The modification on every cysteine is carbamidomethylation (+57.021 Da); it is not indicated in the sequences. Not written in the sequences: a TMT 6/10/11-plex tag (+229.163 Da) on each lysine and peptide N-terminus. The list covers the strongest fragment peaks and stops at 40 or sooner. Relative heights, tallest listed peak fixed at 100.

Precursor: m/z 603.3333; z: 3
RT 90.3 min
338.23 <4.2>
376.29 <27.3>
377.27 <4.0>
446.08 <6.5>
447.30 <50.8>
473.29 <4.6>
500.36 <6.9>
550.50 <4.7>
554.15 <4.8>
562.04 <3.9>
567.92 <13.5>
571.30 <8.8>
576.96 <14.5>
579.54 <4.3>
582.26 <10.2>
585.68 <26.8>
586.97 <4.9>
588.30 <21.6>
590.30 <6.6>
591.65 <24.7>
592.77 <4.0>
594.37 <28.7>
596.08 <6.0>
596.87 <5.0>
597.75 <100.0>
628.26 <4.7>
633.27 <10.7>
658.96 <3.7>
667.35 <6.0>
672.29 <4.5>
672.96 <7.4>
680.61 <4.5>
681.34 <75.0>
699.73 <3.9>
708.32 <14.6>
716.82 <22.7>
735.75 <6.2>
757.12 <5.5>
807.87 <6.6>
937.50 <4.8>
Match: IFGQSGAGNNWAK
Estimated confidence: 0.85
Competing matches: none in contention
PTMs: only the fixed ones | Chemical formula: C76[13C]8H128N20[15N]2O22 | Precursor error: -0.1 ppm | Backbone bonds with an ion: 3 of 12 | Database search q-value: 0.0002 | From protein: Tubulin beta-3 chain (Tubb3, Q9ERD7) | Residues: 91-103 | Protein's organism: Mus musculus | Observed mass: 1806.978 Da | Cleavage: one end was not made by the enzyme
Fragment ions:
ion	m/z
prec-H2O^3+	597.75
b11^2+	681.34
y2	447.30
y1	376.29
b12^2+	716.82
b10^2+	588.30
b12-H2O^2+ or b12-NH3^2+	708.32
y3	633.27
y1 13C	377.27

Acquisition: Organism of origin: Mus musculus. Digested with trypsin. Frag. method: CID. Expect fragment mass errors of up to 0.5 m/z.